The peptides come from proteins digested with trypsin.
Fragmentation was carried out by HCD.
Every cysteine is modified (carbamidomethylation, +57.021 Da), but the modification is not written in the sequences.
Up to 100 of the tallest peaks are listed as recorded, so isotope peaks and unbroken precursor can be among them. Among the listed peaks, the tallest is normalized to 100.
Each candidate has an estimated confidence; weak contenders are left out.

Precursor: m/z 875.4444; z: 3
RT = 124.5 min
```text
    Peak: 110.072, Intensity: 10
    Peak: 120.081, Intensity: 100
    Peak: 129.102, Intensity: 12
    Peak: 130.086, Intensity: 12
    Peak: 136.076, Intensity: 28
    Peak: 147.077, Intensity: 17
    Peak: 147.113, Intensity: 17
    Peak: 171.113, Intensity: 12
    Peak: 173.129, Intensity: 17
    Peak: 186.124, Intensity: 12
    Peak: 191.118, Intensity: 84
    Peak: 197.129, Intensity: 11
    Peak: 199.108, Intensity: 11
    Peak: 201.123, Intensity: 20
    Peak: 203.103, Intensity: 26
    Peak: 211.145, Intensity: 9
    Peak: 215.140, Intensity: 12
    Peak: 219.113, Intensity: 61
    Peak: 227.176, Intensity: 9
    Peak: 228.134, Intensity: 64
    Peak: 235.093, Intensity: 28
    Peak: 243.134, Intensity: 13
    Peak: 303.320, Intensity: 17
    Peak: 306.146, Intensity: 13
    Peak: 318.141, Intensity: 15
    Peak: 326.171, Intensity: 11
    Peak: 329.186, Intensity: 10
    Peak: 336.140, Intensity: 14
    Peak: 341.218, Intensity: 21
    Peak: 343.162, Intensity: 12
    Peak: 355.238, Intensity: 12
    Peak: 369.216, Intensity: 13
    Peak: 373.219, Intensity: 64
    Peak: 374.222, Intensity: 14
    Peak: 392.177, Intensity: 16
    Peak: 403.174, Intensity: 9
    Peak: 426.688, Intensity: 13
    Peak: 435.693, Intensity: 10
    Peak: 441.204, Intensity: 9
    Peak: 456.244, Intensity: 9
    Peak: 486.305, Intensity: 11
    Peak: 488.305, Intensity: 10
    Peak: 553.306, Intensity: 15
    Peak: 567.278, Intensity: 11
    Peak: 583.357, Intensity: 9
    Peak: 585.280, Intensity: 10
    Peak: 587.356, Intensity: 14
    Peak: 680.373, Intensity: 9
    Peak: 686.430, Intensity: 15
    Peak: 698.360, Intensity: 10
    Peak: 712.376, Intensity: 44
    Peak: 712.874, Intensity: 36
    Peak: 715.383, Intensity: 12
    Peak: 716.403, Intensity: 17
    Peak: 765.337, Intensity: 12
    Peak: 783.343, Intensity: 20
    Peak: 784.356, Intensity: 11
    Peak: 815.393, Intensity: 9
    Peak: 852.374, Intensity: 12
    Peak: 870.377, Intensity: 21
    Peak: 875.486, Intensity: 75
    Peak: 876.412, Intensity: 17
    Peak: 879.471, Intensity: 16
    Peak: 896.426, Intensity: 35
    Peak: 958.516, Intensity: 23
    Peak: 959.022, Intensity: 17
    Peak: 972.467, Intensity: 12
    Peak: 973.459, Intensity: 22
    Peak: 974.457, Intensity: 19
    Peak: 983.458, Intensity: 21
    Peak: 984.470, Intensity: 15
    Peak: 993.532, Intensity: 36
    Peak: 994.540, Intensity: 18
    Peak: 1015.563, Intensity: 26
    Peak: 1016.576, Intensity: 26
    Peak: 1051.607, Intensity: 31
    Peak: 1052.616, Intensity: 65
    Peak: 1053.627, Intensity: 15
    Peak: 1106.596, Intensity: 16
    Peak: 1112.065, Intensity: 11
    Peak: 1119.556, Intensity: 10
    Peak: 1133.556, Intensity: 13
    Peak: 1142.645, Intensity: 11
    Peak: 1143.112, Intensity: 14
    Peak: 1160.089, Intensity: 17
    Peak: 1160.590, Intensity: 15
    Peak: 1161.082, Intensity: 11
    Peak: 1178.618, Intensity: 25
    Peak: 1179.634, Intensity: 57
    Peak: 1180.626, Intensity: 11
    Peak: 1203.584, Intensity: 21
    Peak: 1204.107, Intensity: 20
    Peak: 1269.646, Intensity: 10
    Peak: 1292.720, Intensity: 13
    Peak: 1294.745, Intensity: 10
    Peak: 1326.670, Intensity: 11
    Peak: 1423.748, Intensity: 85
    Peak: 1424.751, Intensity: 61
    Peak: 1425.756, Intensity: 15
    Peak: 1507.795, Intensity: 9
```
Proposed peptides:
1) AFSPTCTVSHIPGYINYLDELVK [0.99]
Modified residues: only the fixed ones; Precursor error: +4.6 ppm; Matched intensity: 36%; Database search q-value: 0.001; Termini: one end was not made by the enzyme; Order not fixed by the main ion series: A1-F2, P4-T7, V8-I11, G13-Y14, Y17-D19, E20-V22
Identified fragments: 110.072 = immonium H, 120.081 = immonium F, 129.102 = y1-H2O+, 130.086 = y1-NH3+, 136.076 = immonium Y, 147.113 = y1+, 191.118 = a2+, 219.113 = b2+, 306.146 = b3+, 488.305 = y4+, 712.376 = y12++, 712.874 = y12++ isotope, 765.337 = b7+, 879.471 = y7+, 993.532 = y8+, 994.540 = y8+ isotope, 1106.596 = y9+, 1160.089 = y20++, 1160.590 = y20++ isotope, 1161.082 = y20++ 2nd isotope, 1203.584 = y21++, 1326.670 = y11+, 1423.748 = y12+, 1424.751 = y12+ isotope, 1425.756 = y12+ 2nd isotope